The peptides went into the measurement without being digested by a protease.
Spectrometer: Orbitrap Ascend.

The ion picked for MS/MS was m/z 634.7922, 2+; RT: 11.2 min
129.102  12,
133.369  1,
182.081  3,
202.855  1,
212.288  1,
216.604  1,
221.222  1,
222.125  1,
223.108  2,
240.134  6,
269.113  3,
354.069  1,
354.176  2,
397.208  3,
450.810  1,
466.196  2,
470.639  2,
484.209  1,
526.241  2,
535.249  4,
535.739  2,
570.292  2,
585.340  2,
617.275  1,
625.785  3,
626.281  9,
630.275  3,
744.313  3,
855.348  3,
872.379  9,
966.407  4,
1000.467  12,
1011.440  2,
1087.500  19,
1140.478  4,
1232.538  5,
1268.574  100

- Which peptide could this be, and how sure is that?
  KENEENQKSY, firm, 99%

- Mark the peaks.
  y1	182.08
y2	269.11
y3	397.21
y8	1011.44
y9	1140.48
b5	630.28
b6	744.31
b7	872.38
b8	1000.47
b9	1087.50
b2-H2O	240.13
b3-H2O	354.18
b4-NH3	484.21
b7-NH3	855.35
b9-H2O 2+	535.25
b9-NH3 2+	535.74
p-H2O 2+	625.79
p-NH3 2+	626.28
p	1268.57

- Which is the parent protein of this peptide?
  E3 ubiquitin-protein ligase RNF34 (RNF34, Q969K3), residues 301 to 310.